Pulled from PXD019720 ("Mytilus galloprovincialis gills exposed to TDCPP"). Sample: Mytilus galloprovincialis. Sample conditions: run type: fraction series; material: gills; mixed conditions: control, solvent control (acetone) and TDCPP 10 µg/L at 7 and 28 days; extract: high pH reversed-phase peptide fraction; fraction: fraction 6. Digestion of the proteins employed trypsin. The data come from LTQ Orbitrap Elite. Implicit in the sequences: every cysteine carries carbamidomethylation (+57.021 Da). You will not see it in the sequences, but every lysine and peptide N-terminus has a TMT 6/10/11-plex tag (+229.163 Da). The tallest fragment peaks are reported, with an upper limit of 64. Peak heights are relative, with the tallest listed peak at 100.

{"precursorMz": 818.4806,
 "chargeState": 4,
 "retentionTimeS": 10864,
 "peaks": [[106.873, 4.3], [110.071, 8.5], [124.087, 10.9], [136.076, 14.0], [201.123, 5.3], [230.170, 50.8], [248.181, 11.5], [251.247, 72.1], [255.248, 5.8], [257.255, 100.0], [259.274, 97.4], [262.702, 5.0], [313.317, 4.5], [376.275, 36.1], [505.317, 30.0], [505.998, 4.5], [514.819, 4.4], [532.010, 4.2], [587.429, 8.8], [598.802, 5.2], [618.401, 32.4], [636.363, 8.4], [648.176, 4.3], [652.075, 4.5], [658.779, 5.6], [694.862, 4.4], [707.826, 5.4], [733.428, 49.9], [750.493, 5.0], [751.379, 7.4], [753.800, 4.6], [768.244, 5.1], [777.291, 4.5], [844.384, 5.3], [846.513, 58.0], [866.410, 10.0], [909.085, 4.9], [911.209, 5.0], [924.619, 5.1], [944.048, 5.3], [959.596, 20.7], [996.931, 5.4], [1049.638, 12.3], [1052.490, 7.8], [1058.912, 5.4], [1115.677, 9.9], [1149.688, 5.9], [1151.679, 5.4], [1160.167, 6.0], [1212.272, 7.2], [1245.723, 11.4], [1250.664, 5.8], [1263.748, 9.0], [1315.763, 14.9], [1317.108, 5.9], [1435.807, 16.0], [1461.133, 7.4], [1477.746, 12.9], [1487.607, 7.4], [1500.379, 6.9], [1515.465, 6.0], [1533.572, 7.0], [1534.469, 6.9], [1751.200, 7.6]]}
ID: KYIADTLGDKYAEGVILDLEK (prob. 0.99)
Chemical formula: C139[13C]16H252N28[15N]4O43
Calculated mass: 3269.8934 Da
Error: -0.0 ppm
Cleavages seen: 12 of 20
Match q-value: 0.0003
Protein's organism: Mytilus galloprovincialis
Residues whose order the peaks leave open: I3-D5, T6-D9, K10-Y11, A12-E13, G14-V15
Peaks accounted for:
immonium Y 136.076
intact tag 230.170
y1 376.275
y2 505.317
b1 587.429
y3 618.401
y4 733.428
b2 750.493
y5 846.513
y6 959.596
b5 1049.638
y8 1115.677
y10 1315.763
b9 1435.807